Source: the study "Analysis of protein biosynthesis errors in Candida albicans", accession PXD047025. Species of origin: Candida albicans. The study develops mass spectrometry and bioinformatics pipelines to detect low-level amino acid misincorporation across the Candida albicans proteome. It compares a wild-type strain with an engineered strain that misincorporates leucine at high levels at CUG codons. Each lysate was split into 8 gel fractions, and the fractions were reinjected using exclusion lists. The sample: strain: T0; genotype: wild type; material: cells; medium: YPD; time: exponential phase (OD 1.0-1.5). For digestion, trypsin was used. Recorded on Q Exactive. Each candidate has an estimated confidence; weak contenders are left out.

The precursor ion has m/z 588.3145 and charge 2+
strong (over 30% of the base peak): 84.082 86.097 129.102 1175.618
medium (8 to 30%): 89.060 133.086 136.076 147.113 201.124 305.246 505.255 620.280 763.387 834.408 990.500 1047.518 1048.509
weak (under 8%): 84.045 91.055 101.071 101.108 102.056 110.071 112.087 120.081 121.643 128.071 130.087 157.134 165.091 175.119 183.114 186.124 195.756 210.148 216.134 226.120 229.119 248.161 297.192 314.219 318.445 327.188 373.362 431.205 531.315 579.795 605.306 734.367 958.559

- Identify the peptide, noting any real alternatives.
  KGGVTLDVC[Carbamidomethyl]AR (firm, 99%)

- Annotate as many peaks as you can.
  1175.618 precursor, 84.082 immonium K-NH3, 86.097 immonium L/I, 1047.518 y_10, 505.255 y_4, 834.408 y_7, 990.500 y_9, 620.280 y_5, 579.795 precursor-NH3^2+, 175.119 y_1, 226.120 b_3-NH3, 186.124 b_2, 327.188 b_7-H2O^2+, 101.108 a_1, 112.087 immonium R-NH3